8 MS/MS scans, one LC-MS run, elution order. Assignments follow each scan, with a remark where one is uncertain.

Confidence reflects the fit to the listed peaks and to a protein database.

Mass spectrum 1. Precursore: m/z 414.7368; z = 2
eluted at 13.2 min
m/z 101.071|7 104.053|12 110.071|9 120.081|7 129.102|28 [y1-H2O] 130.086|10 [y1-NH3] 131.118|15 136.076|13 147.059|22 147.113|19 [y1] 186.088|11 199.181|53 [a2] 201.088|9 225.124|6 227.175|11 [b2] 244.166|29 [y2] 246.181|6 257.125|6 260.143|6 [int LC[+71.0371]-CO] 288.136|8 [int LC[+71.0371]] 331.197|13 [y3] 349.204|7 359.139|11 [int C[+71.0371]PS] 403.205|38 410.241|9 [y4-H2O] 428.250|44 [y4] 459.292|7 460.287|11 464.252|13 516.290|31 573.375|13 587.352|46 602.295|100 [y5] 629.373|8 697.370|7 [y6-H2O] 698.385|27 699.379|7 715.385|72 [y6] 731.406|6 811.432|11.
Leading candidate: ILC[+71.0371]PSPK, probability 0.90
Protein match: 2,3-bisphosphoglycerate-independent phosphoglycerate mutase (gpmI, F0RAR1); Location: 354-360

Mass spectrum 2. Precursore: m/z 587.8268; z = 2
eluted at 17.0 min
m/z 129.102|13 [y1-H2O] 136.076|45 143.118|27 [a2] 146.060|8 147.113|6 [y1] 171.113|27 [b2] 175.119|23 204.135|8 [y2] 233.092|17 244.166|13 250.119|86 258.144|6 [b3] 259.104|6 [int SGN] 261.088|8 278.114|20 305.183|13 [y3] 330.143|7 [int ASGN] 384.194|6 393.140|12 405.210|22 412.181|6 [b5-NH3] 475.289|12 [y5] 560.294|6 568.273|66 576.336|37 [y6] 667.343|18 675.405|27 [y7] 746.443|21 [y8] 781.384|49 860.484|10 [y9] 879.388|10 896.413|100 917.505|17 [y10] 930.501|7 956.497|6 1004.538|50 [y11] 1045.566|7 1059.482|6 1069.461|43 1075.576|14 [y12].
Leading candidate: VASGNAVTGLTGK, probability 0.99
Elemental formula: C49H87N15O18; Intensity explained: 35%; Protein match: TonB-dependent receptor plug (Celly_0665, F0RB98); Location: 133-145; Order not fixed by the main ion series: G9-L10
Probably mixed in: NYDNVYTER (2+, m/z 587.26): y1 175.119, b2 278.114, b3 393.140, y3 405.210, y4 568.273, y5 667.343, y6 781.384, y7 896.413, y8 1059.482

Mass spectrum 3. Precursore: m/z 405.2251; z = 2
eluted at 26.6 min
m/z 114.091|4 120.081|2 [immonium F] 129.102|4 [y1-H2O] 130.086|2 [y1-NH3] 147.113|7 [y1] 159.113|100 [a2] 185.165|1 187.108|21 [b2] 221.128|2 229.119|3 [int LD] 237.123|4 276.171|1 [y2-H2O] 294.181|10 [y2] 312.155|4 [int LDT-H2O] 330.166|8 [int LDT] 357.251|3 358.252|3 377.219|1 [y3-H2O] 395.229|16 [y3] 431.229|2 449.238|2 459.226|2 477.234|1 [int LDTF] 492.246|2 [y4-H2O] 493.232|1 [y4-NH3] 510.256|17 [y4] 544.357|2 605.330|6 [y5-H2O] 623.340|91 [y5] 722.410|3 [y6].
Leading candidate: SVLDTFK, probability 0.99
Elemental formula: C37H60N8O12; Intensity explained: 92%; Protein match: 2-deoxy-D-gluconate 3-dehydrogenase (Celly_0409, F0RIB8); Location: 2-8; Order not fixed by the main ion series: none

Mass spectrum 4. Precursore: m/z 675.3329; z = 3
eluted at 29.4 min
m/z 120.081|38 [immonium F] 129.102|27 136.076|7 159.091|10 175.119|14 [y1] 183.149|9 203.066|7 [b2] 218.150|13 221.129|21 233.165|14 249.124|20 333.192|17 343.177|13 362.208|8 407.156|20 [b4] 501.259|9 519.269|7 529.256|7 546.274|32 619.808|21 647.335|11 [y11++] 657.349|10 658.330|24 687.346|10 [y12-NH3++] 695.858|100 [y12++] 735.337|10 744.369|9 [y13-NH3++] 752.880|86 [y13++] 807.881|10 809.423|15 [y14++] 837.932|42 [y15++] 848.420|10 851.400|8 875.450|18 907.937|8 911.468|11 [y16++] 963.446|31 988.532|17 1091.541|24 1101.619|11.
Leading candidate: SDFGINPGSEQIRFTAER, probability 0.90
Elemental formula: C87H134N26O30; Intensity explained: 47%; Protein match: Aconitate hydratase A (Celly_0466, F0R9H9); Location: 386-403; Order not fixed by the main ion series: S1-D2, G8-E17
Probably mixed in: TFIINEEGVVTK (2+, m/z 675.37): b2 249.124, b3 362.208, y8 875.450, y9 988.532, y10 1101.619

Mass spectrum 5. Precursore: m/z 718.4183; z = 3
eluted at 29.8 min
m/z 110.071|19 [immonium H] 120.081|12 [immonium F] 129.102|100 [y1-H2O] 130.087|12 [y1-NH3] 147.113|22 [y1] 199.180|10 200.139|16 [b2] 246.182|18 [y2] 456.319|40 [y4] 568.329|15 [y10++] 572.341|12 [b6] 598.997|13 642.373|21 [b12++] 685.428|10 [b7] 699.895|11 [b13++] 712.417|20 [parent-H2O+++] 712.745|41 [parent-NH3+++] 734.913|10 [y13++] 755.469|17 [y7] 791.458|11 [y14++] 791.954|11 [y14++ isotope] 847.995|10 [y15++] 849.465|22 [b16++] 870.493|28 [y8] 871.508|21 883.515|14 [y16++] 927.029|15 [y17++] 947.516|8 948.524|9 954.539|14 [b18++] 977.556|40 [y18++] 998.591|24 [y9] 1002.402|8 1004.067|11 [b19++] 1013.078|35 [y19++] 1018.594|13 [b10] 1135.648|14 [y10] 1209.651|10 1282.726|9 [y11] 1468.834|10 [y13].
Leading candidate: KATSALISVFHKDGLEPLVK, probability 0.99
Elemental formula: C99H165N25O28; Intensity explained: 90%; Protein match: Bifunctional purine biosynthesis protein PurH (purH, F0RCD0); Location: 6-25; Order not fixed by the main ion series: S8-V9, G14-E16, P17-L18

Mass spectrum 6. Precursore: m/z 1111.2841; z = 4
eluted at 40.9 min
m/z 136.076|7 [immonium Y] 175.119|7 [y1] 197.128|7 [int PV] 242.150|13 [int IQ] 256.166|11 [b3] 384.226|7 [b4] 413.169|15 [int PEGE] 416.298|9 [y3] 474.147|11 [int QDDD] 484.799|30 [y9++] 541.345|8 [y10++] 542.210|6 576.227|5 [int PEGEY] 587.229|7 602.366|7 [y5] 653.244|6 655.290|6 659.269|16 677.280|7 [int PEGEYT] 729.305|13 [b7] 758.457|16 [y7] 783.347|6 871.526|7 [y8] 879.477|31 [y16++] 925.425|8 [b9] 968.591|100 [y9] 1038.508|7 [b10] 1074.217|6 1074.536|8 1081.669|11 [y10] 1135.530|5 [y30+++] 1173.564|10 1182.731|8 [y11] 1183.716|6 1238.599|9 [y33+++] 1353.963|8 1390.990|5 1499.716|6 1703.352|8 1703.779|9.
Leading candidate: AAIQDDDPVIFMESEQM(+15.99)YGDKGEVPEGEYTLPLGVADIKR, probability 0.45; else AAIQDDDPVIFM(+15.99)ESEQMYGDKGEVPEGEYTLPLGVADIKR, probability 0.40
Protein match: Pyruvate dehydrogenase (Acetyl-transferring) (Celly_1956, F0RD77); Location: 160-199

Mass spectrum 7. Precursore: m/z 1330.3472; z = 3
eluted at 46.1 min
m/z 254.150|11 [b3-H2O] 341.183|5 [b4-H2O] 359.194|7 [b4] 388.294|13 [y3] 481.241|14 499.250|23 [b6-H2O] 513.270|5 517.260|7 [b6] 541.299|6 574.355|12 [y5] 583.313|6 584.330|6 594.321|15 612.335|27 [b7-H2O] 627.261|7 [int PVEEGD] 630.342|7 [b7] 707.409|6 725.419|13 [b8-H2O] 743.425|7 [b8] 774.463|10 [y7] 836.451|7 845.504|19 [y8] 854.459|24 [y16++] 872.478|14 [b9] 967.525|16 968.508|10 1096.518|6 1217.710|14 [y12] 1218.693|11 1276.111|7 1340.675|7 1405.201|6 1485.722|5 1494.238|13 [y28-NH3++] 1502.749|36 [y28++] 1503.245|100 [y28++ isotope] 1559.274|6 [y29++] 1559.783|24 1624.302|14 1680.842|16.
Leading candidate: ATVSGTILEIPVEEGDQVIESNNFNDGTTIASIADLKK, probability 0.90
Elemental formula: C172H282N44O64; Intensity explained: 67%; Protein match: Efflux transporter, RND family, MFP subunit (Celly_1893, F0RCL9); Location: 179-216; Order not fixed by the main ion series: A1-S4, G5-T6, P11-N22, N23-D26, G27-I30, S32-I33, A34-D35, L36-K38

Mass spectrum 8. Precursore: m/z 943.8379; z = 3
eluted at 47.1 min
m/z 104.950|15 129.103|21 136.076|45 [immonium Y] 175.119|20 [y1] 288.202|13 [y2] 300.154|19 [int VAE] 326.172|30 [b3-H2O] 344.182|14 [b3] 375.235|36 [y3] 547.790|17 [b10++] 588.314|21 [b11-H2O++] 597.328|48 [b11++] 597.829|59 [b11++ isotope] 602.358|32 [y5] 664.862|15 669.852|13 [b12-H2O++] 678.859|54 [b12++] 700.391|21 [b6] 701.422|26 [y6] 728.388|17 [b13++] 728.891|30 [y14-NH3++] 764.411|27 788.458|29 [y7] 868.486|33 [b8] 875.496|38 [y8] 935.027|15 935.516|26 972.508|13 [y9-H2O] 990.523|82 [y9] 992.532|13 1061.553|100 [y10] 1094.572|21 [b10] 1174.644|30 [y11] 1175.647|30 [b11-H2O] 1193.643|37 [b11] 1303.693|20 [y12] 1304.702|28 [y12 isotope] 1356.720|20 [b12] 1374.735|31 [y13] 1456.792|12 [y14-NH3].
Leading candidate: ETILKDPAPEVYVAELADSSVNLSLR, probability 0.99
Elemental formula: C125H205N31O43; Intensity explained: 89%; Protein match: MscS Mechanosensitive ion channel (Celly_1896, F0RCM2); Location: 207-232; Order not fixed by the main ion series: E1-I3, L4-D6, P7-A8, P9-E10, N22-L23

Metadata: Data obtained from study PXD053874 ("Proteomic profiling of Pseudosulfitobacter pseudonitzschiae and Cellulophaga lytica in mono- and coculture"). The study's record names Cellulophaga lytica and Pseudosulfitobacter pseudonitzschiae. Conditions of this sample: material: cells from agar colonies; medium: RMAR agar (1.2% agar). Peptides were produced with trypsin as the protease. Measured on Orbitrap Exploris 480 (HCD).